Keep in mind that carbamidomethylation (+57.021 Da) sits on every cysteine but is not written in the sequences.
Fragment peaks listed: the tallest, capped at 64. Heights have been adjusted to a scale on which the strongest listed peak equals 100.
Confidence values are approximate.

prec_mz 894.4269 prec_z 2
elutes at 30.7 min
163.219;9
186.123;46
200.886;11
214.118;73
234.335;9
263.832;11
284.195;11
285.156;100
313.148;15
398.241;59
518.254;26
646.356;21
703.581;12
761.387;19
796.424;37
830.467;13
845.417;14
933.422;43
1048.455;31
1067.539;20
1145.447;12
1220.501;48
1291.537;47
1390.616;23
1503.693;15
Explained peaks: {"y5": 518.254, "y6": 646.356, "y7": 761.387, "y9": 933.422, "y10": 1048.455, "y12": 1220.501, "y13": 1291.537, "y14": 1390.616, "y15": 1503.693, "b2": 214.118, "b3": 285.156, "b4": 398.241, "a2": 186.123, "internal VAL": 284.195}
Candidates:
#1 NVALVAGDN[Deamidated]GDDKGQGEK	0.99
Molecular formula: C72H118N22O31 | Theoretical neutral mass: 1786.8333 Da | Precursor mass error: +3.3 ppm | Bonds covered: 10 of 17 | Observed mass: 1786.839 Da | Order not fixed by the main ion series: N1-V2, G7-D8, G10-D11, G14-K18

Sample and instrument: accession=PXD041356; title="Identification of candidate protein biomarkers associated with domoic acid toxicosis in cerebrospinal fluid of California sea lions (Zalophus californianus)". The sample material stems from Zalophus californianus. Sample conditions: material: cerebrospinal fluid; setting: stranded animals in rehabilitation, collected post-mortem. Digestion: trypsin. Measured on Orbitrap Fusion Lumos.